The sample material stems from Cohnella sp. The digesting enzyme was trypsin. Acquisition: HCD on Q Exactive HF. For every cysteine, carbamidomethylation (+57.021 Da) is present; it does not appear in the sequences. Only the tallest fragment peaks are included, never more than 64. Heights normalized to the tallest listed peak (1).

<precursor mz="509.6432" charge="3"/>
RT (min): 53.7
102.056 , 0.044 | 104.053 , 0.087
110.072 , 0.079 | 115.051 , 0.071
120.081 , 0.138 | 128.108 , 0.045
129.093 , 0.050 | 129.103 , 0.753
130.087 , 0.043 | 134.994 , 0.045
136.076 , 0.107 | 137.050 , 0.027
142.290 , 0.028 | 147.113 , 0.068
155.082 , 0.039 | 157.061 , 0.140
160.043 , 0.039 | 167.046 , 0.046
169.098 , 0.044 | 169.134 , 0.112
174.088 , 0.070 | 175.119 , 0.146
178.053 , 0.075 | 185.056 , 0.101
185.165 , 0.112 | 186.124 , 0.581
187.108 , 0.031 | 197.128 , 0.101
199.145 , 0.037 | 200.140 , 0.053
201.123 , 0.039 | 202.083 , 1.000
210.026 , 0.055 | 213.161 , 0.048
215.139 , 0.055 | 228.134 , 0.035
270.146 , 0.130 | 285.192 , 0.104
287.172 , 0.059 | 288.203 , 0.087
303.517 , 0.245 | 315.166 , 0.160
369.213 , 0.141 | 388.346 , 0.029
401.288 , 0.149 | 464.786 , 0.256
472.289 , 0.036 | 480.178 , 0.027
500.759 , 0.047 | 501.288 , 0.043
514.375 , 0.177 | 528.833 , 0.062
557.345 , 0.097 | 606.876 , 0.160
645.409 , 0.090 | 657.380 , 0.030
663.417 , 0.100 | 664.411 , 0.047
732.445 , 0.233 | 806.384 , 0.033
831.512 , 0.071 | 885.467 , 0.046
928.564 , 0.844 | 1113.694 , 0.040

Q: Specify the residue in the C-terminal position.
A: Arginine (R)

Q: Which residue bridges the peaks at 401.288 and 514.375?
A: The observed gap, 113.087, agrees with the residue mass of leucine or isoleucine (L/I), 113.084.

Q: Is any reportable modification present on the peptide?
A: Yes, the following: oxidation on M10.

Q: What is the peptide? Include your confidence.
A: SNIVGKPVAM(ox)LLLR (99%)

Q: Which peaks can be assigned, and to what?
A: 175.12 is y1, 288.20 is y2, 401.29 is y3, 514.38 is y4, 732.45 is y6, 831.51 is y7, 928.56 is y8, 464.79 is y8^2, 528.83 is y9^2, 557.35 is y10^2, 606.88 is y11^2, 663.42 is y12^2, 202.08 is b2, 315.17 is b3, 185.06 is b2-NH3, 174.09 is a2, 287.17 is a3, 169.13 is int(PV-CO), 185.17 is int(IV-CO), 186.12 is int(GK), 197.13 is int(PV), 200.14 is int(NI-CO), 213.16 is int(IV), 228.13 is int(NI), 285.19 is int(VGK), 104.05 is imm. M

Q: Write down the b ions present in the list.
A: b2 and b3.